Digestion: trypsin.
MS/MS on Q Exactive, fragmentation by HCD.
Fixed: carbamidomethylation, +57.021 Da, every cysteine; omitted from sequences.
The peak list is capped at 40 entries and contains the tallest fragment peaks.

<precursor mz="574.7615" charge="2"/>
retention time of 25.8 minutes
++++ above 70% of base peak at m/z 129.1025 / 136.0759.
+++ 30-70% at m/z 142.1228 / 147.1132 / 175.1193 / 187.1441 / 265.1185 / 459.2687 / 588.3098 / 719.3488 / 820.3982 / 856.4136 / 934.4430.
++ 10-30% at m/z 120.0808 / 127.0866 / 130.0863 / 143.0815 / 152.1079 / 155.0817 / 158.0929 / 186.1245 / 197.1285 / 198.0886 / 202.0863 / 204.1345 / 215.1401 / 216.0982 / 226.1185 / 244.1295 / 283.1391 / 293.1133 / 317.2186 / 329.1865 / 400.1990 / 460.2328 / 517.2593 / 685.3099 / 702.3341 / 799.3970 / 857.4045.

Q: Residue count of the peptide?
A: The peptide is 11 residues long.

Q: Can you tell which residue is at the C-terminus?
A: That is arginine (R).

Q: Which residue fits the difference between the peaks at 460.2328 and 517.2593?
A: Gap of 57.0265 observed, consistent with residue mass 57.0215 for glycine (G).

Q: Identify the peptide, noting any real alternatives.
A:
#1 YEGPQGGPGMR [99%]

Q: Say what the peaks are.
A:
y1 175.1193
y4 460.2328
y5 517.2593
y7 702.3341
y8 799.3970
y8++ 400.1990
y9 856.4136
b2 293.1133
y1-NH3 158.0929
y7-NH3 685.3099
a2 265.1185
int GPQ 283.1391
immonium Y 136.0759